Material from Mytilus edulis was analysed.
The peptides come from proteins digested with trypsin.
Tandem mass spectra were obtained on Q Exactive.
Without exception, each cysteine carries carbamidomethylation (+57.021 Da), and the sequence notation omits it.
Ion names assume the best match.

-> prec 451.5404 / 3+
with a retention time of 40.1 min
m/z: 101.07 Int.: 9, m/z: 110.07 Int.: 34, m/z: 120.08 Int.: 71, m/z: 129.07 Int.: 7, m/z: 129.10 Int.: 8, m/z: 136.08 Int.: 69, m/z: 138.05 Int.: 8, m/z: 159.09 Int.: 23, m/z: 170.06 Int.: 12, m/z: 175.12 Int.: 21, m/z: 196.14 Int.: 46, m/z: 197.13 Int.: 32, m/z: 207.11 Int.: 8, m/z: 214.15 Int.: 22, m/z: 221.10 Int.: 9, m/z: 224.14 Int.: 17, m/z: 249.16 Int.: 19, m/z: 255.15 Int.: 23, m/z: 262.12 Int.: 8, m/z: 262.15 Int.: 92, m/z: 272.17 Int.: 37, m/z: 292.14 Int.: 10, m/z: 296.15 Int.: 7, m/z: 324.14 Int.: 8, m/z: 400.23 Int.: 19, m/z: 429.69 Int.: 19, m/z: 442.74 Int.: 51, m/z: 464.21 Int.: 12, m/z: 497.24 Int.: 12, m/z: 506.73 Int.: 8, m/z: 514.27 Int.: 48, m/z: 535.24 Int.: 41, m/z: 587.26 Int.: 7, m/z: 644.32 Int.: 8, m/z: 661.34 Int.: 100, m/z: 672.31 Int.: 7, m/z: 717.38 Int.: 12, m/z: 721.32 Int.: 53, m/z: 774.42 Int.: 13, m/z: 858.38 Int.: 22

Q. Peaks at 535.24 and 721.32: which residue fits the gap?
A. That is a gap of 186.08, so it matches tryptophan (W) (residue mass 186.08).

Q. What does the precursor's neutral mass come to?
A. 1351.599 Da, where the mass equals 3 times (m/z − 1.00728).

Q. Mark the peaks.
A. 175.12 = y1, 262.15 = y2, 464.21 = y4, 535.24 = y5, 721.32 = y6, 858.38 = y7, 429.69 = y7 2+, 249.16 = a2, 110.07 = imm H, 136.08 = imm Y, 159.09 = imm W

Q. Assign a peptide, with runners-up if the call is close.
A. IYAM[Oxidation]HWASDSR
Posterior probability: 99%
Other possibilities: none
Looks chimeric with: QLFNQPR, charge 2, m/z 451.75; its peaks: 272.17 = y2, 400.23 = y3, 514.27 = y4, 661.34 = y5, 774.42 = y6